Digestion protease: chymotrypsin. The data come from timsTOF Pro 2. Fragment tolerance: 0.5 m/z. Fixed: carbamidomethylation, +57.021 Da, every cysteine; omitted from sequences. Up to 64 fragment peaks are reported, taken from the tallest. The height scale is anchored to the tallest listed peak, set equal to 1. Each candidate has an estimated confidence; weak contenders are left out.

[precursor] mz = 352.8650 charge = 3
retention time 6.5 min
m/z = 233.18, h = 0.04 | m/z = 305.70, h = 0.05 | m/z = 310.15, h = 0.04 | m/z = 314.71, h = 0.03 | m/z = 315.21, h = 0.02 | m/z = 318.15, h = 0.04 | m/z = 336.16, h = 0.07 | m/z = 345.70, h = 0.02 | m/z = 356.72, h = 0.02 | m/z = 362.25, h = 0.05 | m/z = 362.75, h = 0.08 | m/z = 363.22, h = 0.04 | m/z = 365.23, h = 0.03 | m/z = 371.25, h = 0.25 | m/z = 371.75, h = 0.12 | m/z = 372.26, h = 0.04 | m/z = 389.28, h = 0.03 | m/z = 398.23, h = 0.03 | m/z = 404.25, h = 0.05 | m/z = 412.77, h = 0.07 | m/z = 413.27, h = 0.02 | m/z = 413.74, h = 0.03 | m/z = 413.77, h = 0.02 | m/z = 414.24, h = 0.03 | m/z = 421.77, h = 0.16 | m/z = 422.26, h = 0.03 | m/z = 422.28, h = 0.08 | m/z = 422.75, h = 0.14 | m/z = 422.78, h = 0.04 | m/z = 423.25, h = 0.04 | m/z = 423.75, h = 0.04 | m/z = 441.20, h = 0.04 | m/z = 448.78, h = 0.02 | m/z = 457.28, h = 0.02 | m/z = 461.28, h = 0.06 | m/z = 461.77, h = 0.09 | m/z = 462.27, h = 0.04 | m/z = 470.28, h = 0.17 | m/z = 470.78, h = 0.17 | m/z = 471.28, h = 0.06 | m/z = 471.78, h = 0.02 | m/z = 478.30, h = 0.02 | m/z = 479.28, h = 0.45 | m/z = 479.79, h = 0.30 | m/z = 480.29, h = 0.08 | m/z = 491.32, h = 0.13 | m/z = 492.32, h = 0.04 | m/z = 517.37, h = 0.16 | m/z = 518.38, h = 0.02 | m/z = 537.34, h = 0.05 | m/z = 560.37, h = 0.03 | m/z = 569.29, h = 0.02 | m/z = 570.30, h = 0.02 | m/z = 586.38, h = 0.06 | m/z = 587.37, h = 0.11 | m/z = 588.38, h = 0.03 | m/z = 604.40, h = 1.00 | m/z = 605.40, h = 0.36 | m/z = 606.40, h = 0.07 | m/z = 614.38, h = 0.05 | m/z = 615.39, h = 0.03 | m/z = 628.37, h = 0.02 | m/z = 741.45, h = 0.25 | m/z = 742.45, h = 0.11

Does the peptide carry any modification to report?
No.

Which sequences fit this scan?
VDTHSKRTL (very strong)

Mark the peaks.
233.18: y2; 371.25: y6++ or y3-H2O; 389.28: y3; 421.77: y7++; 470.28: y8-H2O++; 479.28: y8++; 517.37: y4; 518.38: y4 M+1; 587.37: y5-NH3; 588.38: y5-NH3 M+1; 604.40: y5; 605.40: y5 M+1; 741.45: y6; 742.45: y6 M+1

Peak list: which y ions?
y2, y3, y4, y5, y6, y7 and y8.

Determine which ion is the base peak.
The peak at m/z 604.40 is the ion y5, which here means the last 5 residues (SKRTL), charge 1+.

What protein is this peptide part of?
Vimentin (VIM, P08670), residues 434 to 442.

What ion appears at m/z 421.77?
mz=421.77; ion=y7++; description=the last 7 residues (THSKRTL), charge 2+